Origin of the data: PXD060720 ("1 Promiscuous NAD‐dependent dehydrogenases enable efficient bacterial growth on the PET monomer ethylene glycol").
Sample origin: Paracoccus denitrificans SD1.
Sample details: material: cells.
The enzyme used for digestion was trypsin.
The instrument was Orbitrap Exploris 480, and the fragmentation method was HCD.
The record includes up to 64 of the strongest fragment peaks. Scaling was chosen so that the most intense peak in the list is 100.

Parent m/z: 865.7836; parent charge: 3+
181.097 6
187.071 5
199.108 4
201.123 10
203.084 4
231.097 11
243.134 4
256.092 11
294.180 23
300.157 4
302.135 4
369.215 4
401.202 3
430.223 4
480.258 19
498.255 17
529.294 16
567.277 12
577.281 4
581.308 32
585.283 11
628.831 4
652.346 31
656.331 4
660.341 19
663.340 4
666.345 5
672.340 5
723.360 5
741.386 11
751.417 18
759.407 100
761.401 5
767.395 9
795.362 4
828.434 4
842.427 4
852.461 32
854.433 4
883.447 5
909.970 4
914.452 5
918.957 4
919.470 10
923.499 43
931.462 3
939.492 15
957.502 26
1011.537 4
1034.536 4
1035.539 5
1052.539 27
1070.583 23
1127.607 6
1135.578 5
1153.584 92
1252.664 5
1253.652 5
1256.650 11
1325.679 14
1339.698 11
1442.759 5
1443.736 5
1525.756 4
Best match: KSVDVMVPTLGESVTEATVATWFK, secure, 99%
Modified residues: none
Chemical formula: C117H187N27O37S
Theoretical neutral mass: 2594.3302 Da
Precursor error: -0.5 ppm
Share of listed intensity explained: 85%
Bond coverage: 18 of 23
Species: Paracoccus denitrificans
Measured neutral mass: 2594.329 Da
Ions assigned: 187.071 (int. GE), 199.108 (b(2)-NH3), 201.123 (int. VT), 231.097 (int. TE), 294.180 (y(2)), 300.157 (int. LGE), 302.135 (int. SVD), 369.215 (int. PTLG), 401.202 (int. SVDV), 430.223 (b(4)), 480.258 (y(3)), 498.255 (int. PTLGE), 529.294 (b(5)), 581.308 (y(4)), 585.283 (int. PTLGES), 628.831 (b(12)²⁺), 652.346 (y(5)), 660.341 (b(6)), 663.340 (b(13)-H2O²⁺), 672.340 (b(13)²⁺), 741.386 (b(7)-H2O), 751.417 (y(6)), 759.407 (b(7)), 852.461 (y(7)), 909.970 (y(17)-H2O²⁺), 914.452 (b(18)-NH3²⁺), 918.957 (y(17)²⁺), 923.499 (y(8)), 939.492 (b(9)-H2O), 957.502 (b(9)), 1034.536 (y(9)-H2O), 1052.539 (y(9)), 1070.583 (b(10)), 1127.607 (b(11)), 1135.578 (y(10)-H2O), 1153.584 (y(10)), 1252.664 (y(11)), 1256.650 (b(12)), 1325.679 (b(13)-H2O), 1339.698 (y(12)), 1442.759 (b(14)), 1525.756 (y(14))